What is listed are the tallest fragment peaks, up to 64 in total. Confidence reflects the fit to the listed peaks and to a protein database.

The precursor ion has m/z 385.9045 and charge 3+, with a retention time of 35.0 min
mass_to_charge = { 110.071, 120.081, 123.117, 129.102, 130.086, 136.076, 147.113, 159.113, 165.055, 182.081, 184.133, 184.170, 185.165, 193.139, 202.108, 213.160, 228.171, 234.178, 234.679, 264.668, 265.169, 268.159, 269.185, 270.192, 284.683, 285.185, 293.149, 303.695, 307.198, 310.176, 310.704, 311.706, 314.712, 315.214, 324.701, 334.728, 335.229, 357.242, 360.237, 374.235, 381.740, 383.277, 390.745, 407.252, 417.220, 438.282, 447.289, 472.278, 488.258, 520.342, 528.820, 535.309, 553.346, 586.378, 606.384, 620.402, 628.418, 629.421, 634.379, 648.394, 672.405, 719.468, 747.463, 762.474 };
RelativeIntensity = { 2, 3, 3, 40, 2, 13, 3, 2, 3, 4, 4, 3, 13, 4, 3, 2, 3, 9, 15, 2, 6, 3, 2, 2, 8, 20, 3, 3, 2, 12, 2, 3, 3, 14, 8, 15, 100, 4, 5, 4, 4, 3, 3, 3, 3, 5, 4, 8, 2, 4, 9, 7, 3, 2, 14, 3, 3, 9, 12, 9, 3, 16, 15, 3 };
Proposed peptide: VLIRHQVKY (0.99)
Modifications: none
Chemical formula: C54H90N16O12
Monoisotopic mass: 1154.6924 Da
Bond coverage: 5 of 8
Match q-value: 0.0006
From protein: Unconventional myosin-Ic (MYO1C, O00159)
Position in protein: 640-648
Taxon: Homo sapiens
Neutral mass: 1154.692 Da
Fragment ions: y1 at 182.081, y2 at 310.176, y7++ at 472.278, y8++ at 528.820, b2 at 213.160, b6 at 747.463, b6++ at 374.235, y2-NH3 at 293.149, a2 at 185.165, a6 at 719.468, immonium H at 110.071, immonium Y at 136.076

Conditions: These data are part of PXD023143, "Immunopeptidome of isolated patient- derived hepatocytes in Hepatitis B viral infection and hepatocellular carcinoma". Sample organism: Homo sapiens. Protease treatment was omitted before the peptides were measured. Spectra from Orbitrap Fusion Lumos, fragmentation method HCD.